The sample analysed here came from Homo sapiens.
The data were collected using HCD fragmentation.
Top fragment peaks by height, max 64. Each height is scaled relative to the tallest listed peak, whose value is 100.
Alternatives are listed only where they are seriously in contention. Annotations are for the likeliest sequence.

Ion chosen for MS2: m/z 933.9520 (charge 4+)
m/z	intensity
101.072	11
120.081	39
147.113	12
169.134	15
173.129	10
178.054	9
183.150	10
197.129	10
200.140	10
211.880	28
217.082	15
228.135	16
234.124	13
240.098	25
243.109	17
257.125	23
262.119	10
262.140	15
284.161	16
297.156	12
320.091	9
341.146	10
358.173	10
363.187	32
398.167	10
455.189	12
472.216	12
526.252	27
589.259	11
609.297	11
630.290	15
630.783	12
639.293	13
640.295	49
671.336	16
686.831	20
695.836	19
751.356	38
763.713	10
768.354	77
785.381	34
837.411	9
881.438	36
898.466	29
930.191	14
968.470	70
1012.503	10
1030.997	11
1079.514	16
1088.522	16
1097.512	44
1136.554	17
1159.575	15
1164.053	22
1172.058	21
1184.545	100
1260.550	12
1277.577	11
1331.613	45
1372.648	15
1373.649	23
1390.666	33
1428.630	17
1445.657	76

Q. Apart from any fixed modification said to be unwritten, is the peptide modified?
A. Yes, it has acetylation on the N-terminus and carbamidomethylation on C11.

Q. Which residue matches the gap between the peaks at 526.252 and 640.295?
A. Gap: 114.043 | Match: asparagine (N) | Residue mass: 114.043

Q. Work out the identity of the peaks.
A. y1 = 147.11; y2 = 262.14; y3 = 363.19; y4 = 526.25; y5 = 640.30; y6 = 768.35; y7 = 881.44; y8 = 968.47; y9 = 1097.51; y10 = 1184.55; y11 = 1331.61; y12 = 1445.66; y21++ = 1172.06; b11 = 1277.58; b11++ = 639.29; b12 = 1390.67; b12++ = 695.84; b15++ = 837.41; b19++ = 1031.00; y12-NH3 = 1428.63; b3-NH3 = 398.17; b11-NH3 = 1260.55; b11-H2O++ = 630.29; b11-NH3++ = 630.78; b12-H2O = 1372.65; b12-NH3 = 1373.65; b12-H2O++ = 686.83; b14-NH3++ = 785.38; internal PV-CO = 169.13; internal PV = 197.13; internal AK = 200.14; internal TD = 217.08; internal NI = 228.14; internal NF-CO = 234.12; internal QN = 243.11; internal NF = 262.12; internal PVS = 284.16; imm. Q = 101.07; imm. F = 120.08

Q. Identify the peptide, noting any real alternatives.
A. (+42.01)-SERLSSAKTDC(+57.02)LPVSSTAQNINFSESIQNYTDK
Assignment confidence: confident, 98%
Next best: none

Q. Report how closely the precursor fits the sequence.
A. Calculation gives m/z 933.9469, hence an error of +5.5 ppm.

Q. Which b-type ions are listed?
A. b11, b12, b15 and b19.

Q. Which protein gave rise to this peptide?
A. RecQ-like DNA helicase BLM (BLM, P54132), residues 597 to 629.